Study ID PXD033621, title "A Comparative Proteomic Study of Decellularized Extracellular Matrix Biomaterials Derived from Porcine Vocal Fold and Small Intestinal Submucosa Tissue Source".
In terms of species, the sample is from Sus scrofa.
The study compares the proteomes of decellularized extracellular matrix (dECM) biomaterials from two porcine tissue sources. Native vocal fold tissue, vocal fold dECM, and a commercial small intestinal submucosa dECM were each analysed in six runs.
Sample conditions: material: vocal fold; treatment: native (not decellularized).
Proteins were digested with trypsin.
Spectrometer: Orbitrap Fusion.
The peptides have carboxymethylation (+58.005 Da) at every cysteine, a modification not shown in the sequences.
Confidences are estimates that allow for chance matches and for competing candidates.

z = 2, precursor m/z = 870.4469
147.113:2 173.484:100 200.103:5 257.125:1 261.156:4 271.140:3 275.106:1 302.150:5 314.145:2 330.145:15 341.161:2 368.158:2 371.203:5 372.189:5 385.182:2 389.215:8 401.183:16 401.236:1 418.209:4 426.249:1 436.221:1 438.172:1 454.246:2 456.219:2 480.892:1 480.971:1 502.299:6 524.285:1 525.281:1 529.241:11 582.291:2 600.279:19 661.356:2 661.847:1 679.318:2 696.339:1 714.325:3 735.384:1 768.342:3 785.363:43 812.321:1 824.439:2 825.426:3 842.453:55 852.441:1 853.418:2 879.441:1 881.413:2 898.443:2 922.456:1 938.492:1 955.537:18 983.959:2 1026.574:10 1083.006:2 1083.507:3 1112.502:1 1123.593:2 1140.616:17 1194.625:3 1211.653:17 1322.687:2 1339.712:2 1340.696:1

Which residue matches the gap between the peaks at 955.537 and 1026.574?
The gap is 71.037, which matches alanine (A), residue mass 71.037.

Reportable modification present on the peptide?
Reportable modification: yes; cyclisation to pyroglutamate on the N-terminus.

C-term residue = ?
K, that is, lysine.

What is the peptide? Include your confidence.
1. (pyro)-QFAAQANAIGPWIQNK (confidence 99%)

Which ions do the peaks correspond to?
147.113 is y1+, 200.103 is internal-AQ, 257.125 is internal-ANA, 261.156 is y2+, 271.140 is internal-AAQ, 302.150 is a3+, 314.145 is internal-QAN, 330.145 is b3+, 341.161 is internal-GPW, 371.203 is y3-H2O+, 372.189 is y3-NH3+, 385.182 is internal-AQAN, 389.215 is y3+, 401.183 is b4+, 418.209 is internal-FAAQ, 454.246 is internal-IGPW, 502.299 is y4+, 525.281 is internal-PWIQ, 529.241 is b5+, 600.279 is b6+, 661.847 is y12-NH3++, 714.325 is b7+, 785.363 is b8+, 825.426 is y7-NH3+, 842.453 is y7+, 881.413 is b9-NH3+, 898.443 is b9+, 955.537 is y8+, 1026.574 is y9+, 1123.593 is y10-NH3+, 1140.616 is y10+, 1194.625 is y11-NH3+, 1211.653 is y11+, 1322.687 is y12-NH3+, 1339.712 is y12+

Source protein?
Actinin alpha 2 (ACTN2, A0A8D1QD64), residues 641 to 656.

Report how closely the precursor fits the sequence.
Against the calculated m/z of 870.4468, the error is +0.1 ppm.

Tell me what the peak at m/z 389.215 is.
At m/z 389.215 the ion is y3+, which denotes the last 3 residues (QNK), charge 1+.